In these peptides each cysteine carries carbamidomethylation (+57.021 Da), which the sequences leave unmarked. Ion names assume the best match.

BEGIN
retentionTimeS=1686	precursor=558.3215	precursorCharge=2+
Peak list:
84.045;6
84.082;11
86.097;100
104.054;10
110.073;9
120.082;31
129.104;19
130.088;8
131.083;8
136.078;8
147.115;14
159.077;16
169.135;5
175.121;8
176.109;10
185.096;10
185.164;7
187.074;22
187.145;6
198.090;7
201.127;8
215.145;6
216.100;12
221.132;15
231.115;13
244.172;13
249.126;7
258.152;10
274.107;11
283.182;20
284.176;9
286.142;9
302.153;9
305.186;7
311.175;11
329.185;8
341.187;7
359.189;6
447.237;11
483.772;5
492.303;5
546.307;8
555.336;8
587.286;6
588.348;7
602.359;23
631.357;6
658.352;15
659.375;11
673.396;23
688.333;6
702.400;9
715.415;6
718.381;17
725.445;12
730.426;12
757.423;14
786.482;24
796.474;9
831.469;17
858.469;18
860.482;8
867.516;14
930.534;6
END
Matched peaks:
| m/z | ion |
|---|---|
| 147.115 | y1+ +K |
| 284.176 | y2+ +H |
| 555.336 | y5+ +LSA |
| 725.445 | y7+ +GI |
| 796.474 | y8+ +A |
| 867.516 | y9+ +A |
| 249.126 | b2+ +FT |
| 129.104 | y1-H2O+ |
| 130.088 | y1-NH3+ |
| 231.115 | b2-H2O+ |
| 302.153 | b3-H2O+ |
| 221.132 | a2+ |
| 84.082 | K-NH3 immonium |
| 86.097 | L/I immonium |
| 110.073 | H immonium |
| 120.082 | F immonium |
ID: FTAAGILSAHK
Chance of being right: 90%
Error: +13.4 ppm | Intensity explained: 36% | Cleavages seen: 6 of 10 | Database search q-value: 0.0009 | Source protein: Pyrroline-5-carboxylate reductase 2 (PYCR2, Q96C36) | Protein positions: 19-29 | Protein's organism: Homo sapiens | Measured neutral mass: 1114.628 Da | Order not shown by the fragments: F1-T2, G5-I6, L7-A9

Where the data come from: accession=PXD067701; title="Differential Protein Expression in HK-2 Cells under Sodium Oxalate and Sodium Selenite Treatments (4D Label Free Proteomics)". Taxon: Homo sapiens. Digestion was done with trypsin. Spectra were acquired by HCD fragmentation; the instrument was Q Exactive.